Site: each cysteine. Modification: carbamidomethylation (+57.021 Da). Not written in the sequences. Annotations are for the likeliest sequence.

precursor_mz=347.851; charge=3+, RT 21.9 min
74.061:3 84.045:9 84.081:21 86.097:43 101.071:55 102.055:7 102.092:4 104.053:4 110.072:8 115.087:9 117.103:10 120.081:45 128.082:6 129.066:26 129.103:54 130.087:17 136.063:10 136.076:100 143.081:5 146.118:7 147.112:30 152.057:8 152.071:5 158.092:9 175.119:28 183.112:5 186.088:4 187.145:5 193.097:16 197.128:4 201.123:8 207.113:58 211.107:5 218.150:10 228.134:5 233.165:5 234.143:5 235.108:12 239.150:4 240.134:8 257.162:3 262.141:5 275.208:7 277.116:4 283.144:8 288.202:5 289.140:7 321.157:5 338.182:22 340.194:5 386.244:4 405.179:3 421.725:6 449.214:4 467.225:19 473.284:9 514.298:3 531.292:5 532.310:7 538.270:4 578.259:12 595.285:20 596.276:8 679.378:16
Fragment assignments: y1+ +K 147.112; y1++ 74.061; y2+ +K 275.208; y4+ +EQ 532.310; y5+ +F 679.378; y5++ 340.194; y6++ +Y 421.725; b2+ +GA 129.066; y1-H2O+ 129.103; y1-NH3+ 130.087; y3-NH3+ 386.244; y4-H2O+ 514.298; a2+ 101.071; int. FEQ 405.179; E-H2O immonium 84.045; K-NH3 immonium 84.081; E immonium 102.055; F immonium 120.081; Y immonium 136.076
Call: GAAYFEQKK - 99%
Elemental formula: C48H72N12O14; Calculated monoisotopic mass: 1040.5291 Da; Intensity explained: 48%; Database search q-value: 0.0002

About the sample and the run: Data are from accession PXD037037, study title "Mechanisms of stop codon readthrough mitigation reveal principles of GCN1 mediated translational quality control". The study's record names Caenorhabditis elegans and Homo sapiens. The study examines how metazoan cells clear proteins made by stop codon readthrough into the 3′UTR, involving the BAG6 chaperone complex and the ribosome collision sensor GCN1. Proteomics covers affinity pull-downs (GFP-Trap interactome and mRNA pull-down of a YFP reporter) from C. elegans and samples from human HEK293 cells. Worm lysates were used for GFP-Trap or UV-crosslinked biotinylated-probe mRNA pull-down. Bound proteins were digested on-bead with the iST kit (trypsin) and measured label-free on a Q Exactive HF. Digestion was done with trypsin. Acquisition details: instrument Q Exactive HF, fragmentation HCD.